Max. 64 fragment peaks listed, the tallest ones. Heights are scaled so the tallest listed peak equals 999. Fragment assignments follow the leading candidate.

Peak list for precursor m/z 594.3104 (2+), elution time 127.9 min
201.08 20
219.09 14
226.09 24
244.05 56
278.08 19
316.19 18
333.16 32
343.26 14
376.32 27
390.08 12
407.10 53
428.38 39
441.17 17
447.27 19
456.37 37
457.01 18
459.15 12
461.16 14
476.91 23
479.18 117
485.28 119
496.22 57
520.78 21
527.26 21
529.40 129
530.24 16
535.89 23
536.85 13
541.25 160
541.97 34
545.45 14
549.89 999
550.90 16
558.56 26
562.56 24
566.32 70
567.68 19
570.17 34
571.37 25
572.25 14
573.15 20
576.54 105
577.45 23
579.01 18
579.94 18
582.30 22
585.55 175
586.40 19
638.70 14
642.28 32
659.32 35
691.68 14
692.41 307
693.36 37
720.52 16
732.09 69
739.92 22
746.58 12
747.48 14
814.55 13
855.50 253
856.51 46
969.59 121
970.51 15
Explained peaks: y3 (333.16); y4-NH3 (479.18); y4 (496.22); b3 (529.40); b3 M+1 (530.24); prec-H2O^2 (585.55); y5-NH3 (642.28); y5 (659.32); b4 (692.41); b4 M+1 (693.36); b5 (855.50); b5 M+1 (856.51); b6 (969.59); b6 M+1 (970.51)
Suggested sequence: [TMT6plex]-ISVYYNEA
ID confidence: 99%
Alternatives: none
Modifications: a TMT 6/10/11-plex tag on the N-terminus
Theoretical neutral mass: 1186.6073 Da
Precursor mass error: -0.9 ppm
Intensity explained: 36%
Bond coverage: 4 of 7
Precursor neutral mass: 1186.606 Da
Peptide ends: one end was not made by the enzyme
Residues the ladder does not order: I1-V3, E7-A8

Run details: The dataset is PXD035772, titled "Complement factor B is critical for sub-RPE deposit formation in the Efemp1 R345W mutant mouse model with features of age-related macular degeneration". Derived from Mus musculus. The study tests whether alternative complement pathway factor B (Cfb) is needed for sub-RPE deposit formation in Efemp1 R345W knock-in mice, a model with features of age-related macular degeneration. Eye proteomes from aged mice of different genotypes were compared by TMT11 multiplexed quantitative proteomics. All runs are fractions of one pooled labelled sample. Cleaved with trypsin. The peptide ions were fragmented by CID; the mass spectrometer was Orbitrap Fusion Lumos. Fragments were measured at unit resolution, so match them within 0.5 m/z.